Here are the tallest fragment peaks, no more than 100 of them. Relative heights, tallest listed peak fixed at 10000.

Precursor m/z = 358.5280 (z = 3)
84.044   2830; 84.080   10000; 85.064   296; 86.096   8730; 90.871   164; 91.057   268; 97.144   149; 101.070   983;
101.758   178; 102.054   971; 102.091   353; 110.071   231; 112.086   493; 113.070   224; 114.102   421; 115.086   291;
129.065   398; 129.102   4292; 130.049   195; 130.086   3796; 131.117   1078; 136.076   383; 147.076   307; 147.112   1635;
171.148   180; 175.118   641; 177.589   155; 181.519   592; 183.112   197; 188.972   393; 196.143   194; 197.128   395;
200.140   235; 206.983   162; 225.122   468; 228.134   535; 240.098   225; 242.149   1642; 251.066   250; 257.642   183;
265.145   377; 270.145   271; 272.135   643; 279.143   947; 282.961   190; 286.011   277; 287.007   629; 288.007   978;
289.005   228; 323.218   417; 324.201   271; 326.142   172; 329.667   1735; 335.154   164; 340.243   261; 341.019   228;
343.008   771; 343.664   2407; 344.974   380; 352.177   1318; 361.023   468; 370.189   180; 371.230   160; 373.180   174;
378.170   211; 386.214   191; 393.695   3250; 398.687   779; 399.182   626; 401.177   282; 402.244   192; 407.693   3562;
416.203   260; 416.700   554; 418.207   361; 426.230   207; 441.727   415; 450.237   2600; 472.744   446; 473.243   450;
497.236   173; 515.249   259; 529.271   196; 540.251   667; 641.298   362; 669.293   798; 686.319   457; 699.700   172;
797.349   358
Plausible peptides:
1. (fo)-SREREQIK (80%)
2. S(fo)REREQIK (10%)
Positional isomers that this scan does not fully resolve.
Protein: Keratin, type II cytoskeletal 1 (KRT1, P04264)
Protein positions: 178-185
Species: Homo sapiens
Neutral mass: 1072.562 Da
Annotated peaks for the first candidate:
84.044 → Imm-E-H2O
84.080 → Imm-K-NH3
86.096 → Imm-L/I
101.070 → Imm-Q
102.054 → Imm-E
112.086 → Imm-R-NH3
129.102 → y1-H2O
130.086 → y1-NH3
147.112 → y1
272.135 → b2
279.143 → b4^2
335.154 → b5-NH3^2
343.664 → b5^2
371.230 → y3-NH3
373.180 → a3
398.687 → b6-H2O^2
399.182 → b6-NH3^2
401.177 → b3
407.693 → b6^2
540.251 → b4-NH3
669.293 → b5-NH3
686.319 → b5
797.349 → b6-NH3

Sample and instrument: Source organism: Homo sapiens. Conditions of this sample: strain: J-Lat 10.6 (latently HIV-1-infected Jurkat); material: cell lysate; extract: RNA pull-down eluate. The proteins had been digested by trypsin. Tandem mass spectra were obtained on Orbitrap Fusion Lumos by means of HCD fragmentation.